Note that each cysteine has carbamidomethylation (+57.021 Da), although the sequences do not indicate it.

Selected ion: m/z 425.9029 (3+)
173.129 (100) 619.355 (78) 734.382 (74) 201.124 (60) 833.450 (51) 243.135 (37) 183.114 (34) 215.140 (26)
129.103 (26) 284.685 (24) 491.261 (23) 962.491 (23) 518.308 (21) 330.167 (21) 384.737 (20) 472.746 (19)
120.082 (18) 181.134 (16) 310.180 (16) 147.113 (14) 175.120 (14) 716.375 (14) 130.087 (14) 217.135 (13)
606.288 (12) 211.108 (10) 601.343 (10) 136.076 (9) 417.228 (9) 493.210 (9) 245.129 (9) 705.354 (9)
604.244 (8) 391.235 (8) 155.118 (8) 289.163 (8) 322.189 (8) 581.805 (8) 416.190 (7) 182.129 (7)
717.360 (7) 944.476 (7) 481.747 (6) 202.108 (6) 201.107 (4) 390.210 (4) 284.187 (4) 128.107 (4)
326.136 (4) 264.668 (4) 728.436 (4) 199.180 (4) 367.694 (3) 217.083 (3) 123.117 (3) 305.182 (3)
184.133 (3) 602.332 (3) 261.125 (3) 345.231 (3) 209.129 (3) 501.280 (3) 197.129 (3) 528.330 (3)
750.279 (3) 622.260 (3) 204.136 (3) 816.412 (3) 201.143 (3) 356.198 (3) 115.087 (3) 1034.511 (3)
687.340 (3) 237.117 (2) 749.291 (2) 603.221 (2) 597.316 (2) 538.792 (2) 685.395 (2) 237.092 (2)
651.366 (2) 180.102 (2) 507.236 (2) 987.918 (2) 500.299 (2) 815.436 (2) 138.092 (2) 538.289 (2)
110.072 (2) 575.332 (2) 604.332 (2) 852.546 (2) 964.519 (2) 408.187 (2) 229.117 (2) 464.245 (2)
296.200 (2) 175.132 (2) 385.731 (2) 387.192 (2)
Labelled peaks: 147.11 is y1, 204.14 is y2, 305.18 is y3, 518.31 is y5, 619.36 is y6, 310.18 is y6(2+), 734.38 is y7, 367.69 is y7(2+), 833.45 is y8, 417.23 is y8(2+), 962.49 is y9, 481.75 is y9(2+), 538.29 is y10(2+), 581.81 is y11(2+), 201.12 is b2, 129.10 is y1-18, 130.09 is y1-17, 500.30 is y5-18, 501.28 is y5-17, 601.34 is y6-18, 602.33 is y6-17, 716.38 is y7-18, 717.36 is y7-17, 815.44 is y8-18, 944.48 is y9-18, 472.75 is y9-18(2+), 183.11 is b2-18, 296.20 is b3-18, 173.13 is a2, 211.11 is internal-EV-18, 215.14 is internal-LE-28, 217.08 is internal-DT, 229.12 is internal-EV, 243.14 is internal-LE, 330.17 is internal-SLE, 538.79 is y10(2+) isotope
Hits:
  ISLEVDTGRTGK	99%
Molecular formula: C53H94N16O20 | Theoretical neutral mass: 1274.6830 Da | Error: +3.0 ppm | Share of listed intensity explained: 67% | Cleavages seen: 10 of 11 | Protein's organism: Homo sapiens

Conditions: Origin (species): Homo sapiens. Fragment ions were generated by HCD.